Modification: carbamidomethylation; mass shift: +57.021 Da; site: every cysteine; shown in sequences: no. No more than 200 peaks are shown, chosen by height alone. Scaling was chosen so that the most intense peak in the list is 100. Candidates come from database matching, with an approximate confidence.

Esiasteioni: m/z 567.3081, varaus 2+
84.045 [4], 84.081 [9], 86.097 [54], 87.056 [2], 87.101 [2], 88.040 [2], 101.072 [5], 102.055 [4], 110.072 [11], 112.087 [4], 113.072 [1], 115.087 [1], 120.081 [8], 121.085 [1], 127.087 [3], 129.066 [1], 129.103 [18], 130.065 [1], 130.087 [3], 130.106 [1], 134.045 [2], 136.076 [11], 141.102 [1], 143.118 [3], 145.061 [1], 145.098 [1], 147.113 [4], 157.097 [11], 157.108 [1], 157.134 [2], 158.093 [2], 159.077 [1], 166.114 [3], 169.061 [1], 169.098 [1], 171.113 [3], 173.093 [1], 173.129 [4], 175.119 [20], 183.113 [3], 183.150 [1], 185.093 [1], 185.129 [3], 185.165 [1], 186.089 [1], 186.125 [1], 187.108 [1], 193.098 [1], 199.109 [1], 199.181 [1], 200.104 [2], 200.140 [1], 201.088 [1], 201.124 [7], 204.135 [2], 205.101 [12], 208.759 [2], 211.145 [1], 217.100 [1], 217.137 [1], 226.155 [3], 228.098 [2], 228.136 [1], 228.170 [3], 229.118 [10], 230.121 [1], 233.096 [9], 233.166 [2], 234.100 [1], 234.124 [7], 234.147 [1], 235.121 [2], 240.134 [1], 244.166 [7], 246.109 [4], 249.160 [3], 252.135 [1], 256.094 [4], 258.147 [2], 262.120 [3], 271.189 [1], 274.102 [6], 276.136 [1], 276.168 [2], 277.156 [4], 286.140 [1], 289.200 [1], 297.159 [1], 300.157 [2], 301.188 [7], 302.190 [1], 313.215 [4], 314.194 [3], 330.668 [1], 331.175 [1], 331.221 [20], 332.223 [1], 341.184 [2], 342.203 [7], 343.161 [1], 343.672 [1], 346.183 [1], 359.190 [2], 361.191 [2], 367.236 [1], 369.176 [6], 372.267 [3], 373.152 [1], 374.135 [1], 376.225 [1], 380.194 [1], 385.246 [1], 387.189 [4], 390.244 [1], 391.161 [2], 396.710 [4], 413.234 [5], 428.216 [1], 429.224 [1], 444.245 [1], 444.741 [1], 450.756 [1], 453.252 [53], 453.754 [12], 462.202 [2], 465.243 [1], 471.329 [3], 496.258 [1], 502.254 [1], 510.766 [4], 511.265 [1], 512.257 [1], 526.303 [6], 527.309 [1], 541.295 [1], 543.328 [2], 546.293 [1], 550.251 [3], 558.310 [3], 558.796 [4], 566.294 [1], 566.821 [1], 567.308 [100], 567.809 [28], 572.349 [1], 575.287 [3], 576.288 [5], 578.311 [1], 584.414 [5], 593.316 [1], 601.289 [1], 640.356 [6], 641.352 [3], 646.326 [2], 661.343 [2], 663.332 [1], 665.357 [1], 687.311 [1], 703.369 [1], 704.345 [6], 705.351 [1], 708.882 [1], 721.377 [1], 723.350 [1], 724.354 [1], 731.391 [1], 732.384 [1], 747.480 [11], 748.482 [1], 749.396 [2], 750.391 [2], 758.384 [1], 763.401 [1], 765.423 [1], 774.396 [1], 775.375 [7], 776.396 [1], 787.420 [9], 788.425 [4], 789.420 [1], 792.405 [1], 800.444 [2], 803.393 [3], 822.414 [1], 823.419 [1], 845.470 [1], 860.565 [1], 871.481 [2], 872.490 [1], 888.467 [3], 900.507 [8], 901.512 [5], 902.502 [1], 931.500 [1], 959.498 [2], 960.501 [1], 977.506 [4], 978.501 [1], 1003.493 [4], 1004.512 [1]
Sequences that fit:
#1 LDLAQFDRR | 0.99
Formula: C49H80N16O15
Calculated mass: 1132.5989 Da
Precursor error: +2.4 ppm
Backbone bonds with an ion: 7 of 8
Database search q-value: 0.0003
Precursor neutral mass: 1132.602 Da
Residues whose order the peaks leave open: F6-D7
Peak annotations: 175.119: y1, 331.221: y2, 593.316: y4, 297.159: y4(2+), 721.377: y5, 361.191: y5(2+), 396.710: y6(2+), 453.252: y7(2+), 510.766: y8(2+), 229.118: b2, 342.203: b3, 541.295: b5, 803.393: b7, 959.498: b8, 157.108: y1-H2O, 158.093: y1-NH3, 314.194: y2-NH3, 429.224: y3-NH3, 576.288: y4-NH3, 703.369: y5-H2O, 704.345: y5-NH3, 774.396: y6-H2O, 888.467: y7-NH3, 444.245: y7-H2O(2+), 444.741: y7-NH3(2+), 1003.493: y8-NH3, 502.254: y8-NH3(2+), 201.124: a2, 931.500: a8, 558.796: precursor-NH3(2+), 567.308: precursor(2+), 157.134: internal LA-CO, 185.129: internal LA, 200.104: internal AQ, 276.136: internal QF, 300.157: internal DLA, 391.161: internal QFD, 428.216: internal DLAQ, 462.202: internal AQFD, 84.045: Q-NH3 immonium, 86.097: L/I immonium, 88.040: D immonium, 101.072: Q immonium, 112.087: R-NH3 immonium, 120.081: F immonium, 87.101: L/I immonium iso1, 121.085: F immonium iso1, 230.121: b2 iso1, 332.223: y2 iso1, 453.754: y7(2+) iso1, 511.265: y8(2+) iso1, 567.809: precursor(2+) iso1, 705.351: y5-NH3 iso1, 960.501: b8 iso1
Another precursor seems to contribute: TMLFNIHTR (2+, m/z 566.80): 233.096: b2, 276.168: y2, 346.183: b3, 640.356: y5, 787.420: y6, 900.507: y7

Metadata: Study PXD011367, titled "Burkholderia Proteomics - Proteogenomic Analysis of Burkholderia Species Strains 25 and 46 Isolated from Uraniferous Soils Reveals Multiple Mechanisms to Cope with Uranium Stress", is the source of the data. The sample was taken from Burkholderia sp. H5.7(2011). Conditions of this sample: strain: SRS-46; genome: SAMN08567954; material: cells; treatment: untreated (no uranium); dose: 0 µM uranium; time: 1 day; medium: 4 M medium with 0.04% yeast extract. Enzyme used for proteolysis: trypsin. Data acquired on Q Exactive.